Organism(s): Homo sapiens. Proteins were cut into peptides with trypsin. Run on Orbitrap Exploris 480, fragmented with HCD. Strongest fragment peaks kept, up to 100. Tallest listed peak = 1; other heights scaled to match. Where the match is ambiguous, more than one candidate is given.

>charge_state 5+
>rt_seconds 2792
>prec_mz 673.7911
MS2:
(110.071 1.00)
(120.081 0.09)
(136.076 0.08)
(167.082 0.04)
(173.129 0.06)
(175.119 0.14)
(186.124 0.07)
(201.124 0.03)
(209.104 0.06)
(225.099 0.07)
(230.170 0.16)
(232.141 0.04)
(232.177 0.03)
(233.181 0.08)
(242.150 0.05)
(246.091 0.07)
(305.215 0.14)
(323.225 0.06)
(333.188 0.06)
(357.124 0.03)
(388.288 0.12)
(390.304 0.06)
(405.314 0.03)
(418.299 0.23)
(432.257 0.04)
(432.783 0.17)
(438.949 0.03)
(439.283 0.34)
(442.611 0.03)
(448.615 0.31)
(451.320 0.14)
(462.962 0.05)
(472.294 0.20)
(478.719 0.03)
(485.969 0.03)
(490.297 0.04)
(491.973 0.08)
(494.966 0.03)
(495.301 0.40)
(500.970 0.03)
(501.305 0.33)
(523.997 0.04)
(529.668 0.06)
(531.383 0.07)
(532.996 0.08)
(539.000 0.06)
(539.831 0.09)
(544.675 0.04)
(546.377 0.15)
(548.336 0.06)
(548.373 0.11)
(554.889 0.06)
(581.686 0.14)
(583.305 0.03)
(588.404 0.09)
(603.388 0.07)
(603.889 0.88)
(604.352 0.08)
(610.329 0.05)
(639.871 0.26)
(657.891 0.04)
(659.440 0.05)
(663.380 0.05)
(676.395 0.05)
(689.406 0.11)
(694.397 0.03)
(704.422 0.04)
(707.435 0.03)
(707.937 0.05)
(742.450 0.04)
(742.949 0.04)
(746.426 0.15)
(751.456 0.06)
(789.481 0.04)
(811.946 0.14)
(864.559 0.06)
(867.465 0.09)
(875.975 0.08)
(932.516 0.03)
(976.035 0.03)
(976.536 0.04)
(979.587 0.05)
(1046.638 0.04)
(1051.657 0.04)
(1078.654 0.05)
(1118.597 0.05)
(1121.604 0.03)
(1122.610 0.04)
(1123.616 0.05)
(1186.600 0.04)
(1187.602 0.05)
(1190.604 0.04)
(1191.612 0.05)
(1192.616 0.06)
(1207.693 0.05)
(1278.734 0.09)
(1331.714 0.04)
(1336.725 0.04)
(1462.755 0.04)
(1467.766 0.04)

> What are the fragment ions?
{"y1 +R": 175.119, "y2 +G": 232.141, "y3 +T": 333.188, "y4 +V": 432.257, "y5 +K[TMTpro]": 864.559, "y5++": 432.783, "y6 +D": 979.587, "y6++": 490.297, "y7 +V": 1078.654, "y7++": 539.831, "y8 +E": 1207.693, "y8++": 604.352, "y9 +A": 1278.734, "y9++": 639.871, "y10++ +V": 689.406, "y11++ +N": 746.426, "y12++ +M": 811.946, "y13++ +Q": 875.975, "y14++ +I": 932.516, "y15++ +S": 976.035, "b1 +[TMTpro]-I": 418.299, "b2 +I": 531.383, "b3 +G": 588.404, "b4 +A": 659.440, "b5++ +K[TMTpro]": 546.377, "b6++ +D": 603.889, "b7+++ +H": 448.615, "b8++ +A": 707.937, "b8+++": 472.294, "b9++ +S": 751.456, "b9+++": 501.305, "b10+++ +I": 539.000, "b11+++ +Q": 581.686, "b13+++ +MN": 663.380, "y13-NH3++": 867.465, "b9-H2O++": 742.450, "a1": 390.304, "int SI-CO": 173.129, "int SI": 201.124, "int HA": 209.104, "int IQ": 242.150, "int MN": 246.091, "int K[TMTpro]D": 548.336, "int GAK[TMTpro]D": 676.395, "imm H": 110.071, "cleaved tag": 305.215, "b9-H2O++ 13C": 742.949, "y15++ 13C": 976.536}

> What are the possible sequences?
- [TMTpro]-IIGAK[TMTpro]DHASIQMNVAEVDK[TMTpro]VTGR [99%]

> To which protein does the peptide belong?
Small ribosomal subunit protein eS21 (RPS21, P63220), residues 23 to 45.

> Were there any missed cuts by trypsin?
Missed cleavages: 2; C-terminal to K5 and K19.